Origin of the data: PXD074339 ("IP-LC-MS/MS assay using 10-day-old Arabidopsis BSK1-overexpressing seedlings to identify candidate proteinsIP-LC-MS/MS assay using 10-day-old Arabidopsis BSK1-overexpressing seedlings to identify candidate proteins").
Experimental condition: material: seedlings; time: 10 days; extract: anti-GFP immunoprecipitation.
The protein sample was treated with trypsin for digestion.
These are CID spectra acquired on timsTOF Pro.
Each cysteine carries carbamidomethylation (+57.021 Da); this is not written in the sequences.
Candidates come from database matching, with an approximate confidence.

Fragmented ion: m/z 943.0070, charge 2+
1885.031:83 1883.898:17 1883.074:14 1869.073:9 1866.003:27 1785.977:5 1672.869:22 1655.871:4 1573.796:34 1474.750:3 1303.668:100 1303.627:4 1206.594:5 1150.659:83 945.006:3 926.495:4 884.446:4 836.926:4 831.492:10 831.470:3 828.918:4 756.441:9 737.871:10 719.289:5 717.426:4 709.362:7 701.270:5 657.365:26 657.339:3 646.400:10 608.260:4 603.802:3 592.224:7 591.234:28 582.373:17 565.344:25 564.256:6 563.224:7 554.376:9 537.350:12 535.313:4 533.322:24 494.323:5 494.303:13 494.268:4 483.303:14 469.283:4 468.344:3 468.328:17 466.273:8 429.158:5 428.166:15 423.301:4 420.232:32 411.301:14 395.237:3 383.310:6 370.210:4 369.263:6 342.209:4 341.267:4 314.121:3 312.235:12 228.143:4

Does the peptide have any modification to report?
None.

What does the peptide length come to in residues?
Residue count: 17.

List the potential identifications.
VLVVGNPCNTNALICLK, very high, 99%

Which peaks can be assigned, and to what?
m/z 420.232: y3
m/z 533.322: y4
m/z 646.400: y5
m/z 717.426: y6
m/z 831.470: y7
m/z 1206.594: y10
m/z 603.802: y10^2+
m/z 1303.668: y11
m/z 709.362: y12^2+
m/z 1474.750: y13
m/z 737.871: y13^2+
m/z 1573.796: y14
m/z 1672.869: y15
m/z 836.926: y15^2+
m/z 1785.977: y16
m/z 312.235: b3
m/z 411.301: b4
m/z 468.328: b5
m/z 582.373: b6
m/z 1655.871: y15-17
m/z 565.344: b6-17
m/z 1885.031: parent
m/z 370.210: internal-VVGN
m/z 429.158: internal-GNPC

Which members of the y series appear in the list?
y3, y4, y5, y6, y7, y10, y11, y12, y13, y14, y15 and y16.

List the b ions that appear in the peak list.
b3, b4, b5 and b6.

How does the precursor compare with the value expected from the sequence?
Referenced to the computed m/z of 943.0053, the error is +1.8 ppm.